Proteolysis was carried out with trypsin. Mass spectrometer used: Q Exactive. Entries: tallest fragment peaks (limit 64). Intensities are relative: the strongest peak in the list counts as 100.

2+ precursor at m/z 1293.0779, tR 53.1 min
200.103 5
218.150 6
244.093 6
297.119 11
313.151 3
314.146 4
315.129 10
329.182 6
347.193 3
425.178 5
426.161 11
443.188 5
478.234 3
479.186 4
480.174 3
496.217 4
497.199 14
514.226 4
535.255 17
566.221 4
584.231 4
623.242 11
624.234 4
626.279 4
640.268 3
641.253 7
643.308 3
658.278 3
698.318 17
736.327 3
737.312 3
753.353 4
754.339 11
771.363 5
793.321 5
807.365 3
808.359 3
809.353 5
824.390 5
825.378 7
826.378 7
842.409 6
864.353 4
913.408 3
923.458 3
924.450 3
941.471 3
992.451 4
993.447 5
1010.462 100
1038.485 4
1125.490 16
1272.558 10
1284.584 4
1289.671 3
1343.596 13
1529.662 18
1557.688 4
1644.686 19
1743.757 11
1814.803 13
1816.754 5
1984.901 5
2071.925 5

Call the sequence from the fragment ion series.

Precursor: m/z 1293.0779; charge: 2+; neutral mass: 2584.141 Da.

The y ladder begins at 19.018 (water plus a proton) and is read from the C-terminus:
y2 218.150: +199.132 = perhaps A + K (order unknown)
y3 347.193: +129.043 = E
y4 478.234: +131.041 = M
y5 535.255: +57.021 = G
y6 698.318: +163.063 = Y
y7 826.378: +128.060 = Q
y8 913.408: +87.030 = S
y9 1010.462: +97.054 = P
y10 1125.490: +115.028 = D
y11 1272.558: +147.068 = F
y12 1343.596: +71.038 = A
y 1529.662: +186.066 = perhaps W, or A + D, or E + G (order unknown)
y 1644.686: +115.024 = D
y 1743.757: +99.071 = V
y 1814.803: +71.046 = A
y 1984.901: +170.098 = perhaps A + V, or G + L/I (order unknown)
y 2071.925: +87.024 = S
MH+ minus the last y ion: 513.22 = an unread stretch

b-ion series, N-terminus onward, starting at 1.007 (a proton):
b2 200.103: +199.096 = perhaps A + Q (order unknown)
b3 314.146: +114.043 = N
b4 443.188: +129.042 = E
b5 514.226: +71.038 = A
b7 658.278: +144.052 = perhaps G + S (order unknown)
b8 771.363: +113.085 = L/I
b9 842.409: +71.046 = A
b10 941.471: +99.062 = V

From b 658.278, y 1984.901 and the neutral mass: 57.02 = G

That gives [199.096]NEASGLAVD[186.066]AFDPSQYGME[199.132]; these steps do not settle the rest. Read L as L or I.

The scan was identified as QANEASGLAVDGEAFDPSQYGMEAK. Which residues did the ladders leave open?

The gap of 199.096 is QA, calculated 199.096.
The gap of 186.066 is GE, calculated 186.064.
The gap of 199.132 is AK, calculated 199.132.
Whole peptide: calculated 2584.139 Da, measured 2584.141.

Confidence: 99%
Fragment annotation: {"y9": 1010.462, "y15": 1644.686, "y14": 1529.662, "y6": 698.318, "y5": 535.255, "y10": 1125.490, "b5-NH3": 497.199, "y17": 1814.803, "y12": 1343.596, "b4-NH3": 426.161, "y16": 1743.757, "b8-NH3": 754.339, "b3-NH3": 297.119, "y11": 1272.558, "int ANE": 315.129, "y7": 826.378, "b9-NH3": 825.378, "b7-NH3": 641.253, "int NE": 244.093, "b9": 842.409, "y3-H2O": 329.182, "y2": 218.150, "b8": 771.363, "y20": 2071.925, "b4": 443.188, "y19": 1984.901, "b2": 200.103, "y9-H2O 13C": 993.447, "b9-H2O": 824.390, "y7-NH3": 809.353, "b4-H2O": 425.178, "b8-H2O": 753.353, "y9-H2O": 992.451, "b16-H2O": 1557.688, "b5": 514.226, "b3": 314.146, "b6-NH3": 584.231, "b5-H2O": 496.217, "b11-H2O": 1038.485, "y8": 913.408, "y3": 347.193, "y4": 478.234, "b10-NH3": 924.450, "b10": 941.471, "b7-H2O": 640.268, "b10-H2O": 923.458, "int PSQ": 313.151, "b7": 658.278}